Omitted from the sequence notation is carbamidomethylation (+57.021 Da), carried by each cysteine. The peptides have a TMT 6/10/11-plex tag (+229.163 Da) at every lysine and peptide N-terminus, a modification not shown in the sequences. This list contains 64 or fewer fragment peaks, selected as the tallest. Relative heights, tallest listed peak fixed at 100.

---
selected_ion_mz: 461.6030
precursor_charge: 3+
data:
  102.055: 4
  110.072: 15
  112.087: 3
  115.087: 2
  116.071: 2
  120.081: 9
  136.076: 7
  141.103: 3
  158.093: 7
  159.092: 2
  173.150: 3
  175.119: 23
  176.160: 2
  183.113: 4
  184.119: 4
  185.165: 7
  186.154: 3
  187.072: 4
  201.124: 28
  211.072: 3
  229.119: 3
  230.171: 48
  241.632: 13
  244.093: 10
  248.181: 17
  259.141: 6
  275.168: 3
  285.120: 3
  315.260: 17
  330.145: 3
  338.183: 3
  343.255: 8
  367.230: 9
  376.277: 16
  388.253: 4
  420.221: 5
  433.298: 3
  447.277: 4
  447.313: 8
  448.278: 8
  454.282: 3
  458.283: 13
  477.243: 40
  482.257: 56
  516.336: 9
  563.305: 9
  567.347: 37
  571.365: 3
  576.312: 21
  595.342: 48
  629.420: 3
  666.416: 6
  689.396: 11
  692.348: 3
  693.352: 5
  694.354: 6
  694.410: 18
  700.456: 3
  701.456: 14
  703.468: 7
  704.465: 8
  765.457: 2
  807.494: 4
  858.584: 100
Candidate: HDLVLVGGSTR [uncertain]; or HDIVLVGGSTR [uncertain]
Measured neutral mass: 1381.787 Da
Marked peaks under the best match:
- 175.119: y1+ +R
- 420.221: y4+ +GST
- 477.243: y5+ +G
- 576.312: y6+ +V
- 689.396: y7+ +L
- 367.230: b1+ +H
- 184.119: b1++
- 482.257: b2+ +D
- 241.632: b2++
- 595.342: b3+ +L
- 694.410: b4+ +V
- 807.494: b5+ +L
- 158.093: y1-NH3+
- 259.141: y2-NH3+
- 567.347: a3+
- 666.416: a4+
- 201.124: int. DL-CO
- 229.119: int. DL
- 110.072: immonium H
- 112.087: immonium R-NH3
- 230.171: cleaved tag

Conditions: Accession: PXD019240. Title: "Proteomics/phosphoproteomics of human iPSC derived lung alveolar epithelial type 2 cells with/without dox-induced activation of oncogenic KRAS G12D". The sample analysed here came from Homo sapiens. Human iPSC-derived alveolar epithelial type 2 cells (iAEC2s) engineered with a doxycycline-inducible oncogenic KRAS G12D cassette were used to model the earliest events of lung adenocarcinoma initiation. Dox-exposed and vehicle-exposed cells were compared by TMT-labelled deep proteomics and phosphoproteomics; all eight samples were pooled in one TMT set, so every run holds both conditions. The sample: strain: iPSC line with NKX2-1 GFP and SFTPC tdTomato reporters; material: iPSC-derived alveolar epithelial type 2 cells; genotype: doxycycline-inducible KRAS G12D in AAVS1; extract: whole proteome; tmt mix: doxycycline vs vehicle. Digestion of the proteins employed trypsin. The instrument used was Q Exactive HF-X. These are deconvoluted peaks, so an ion of higher charge, the precursor included, can appear at its 1+ m/z.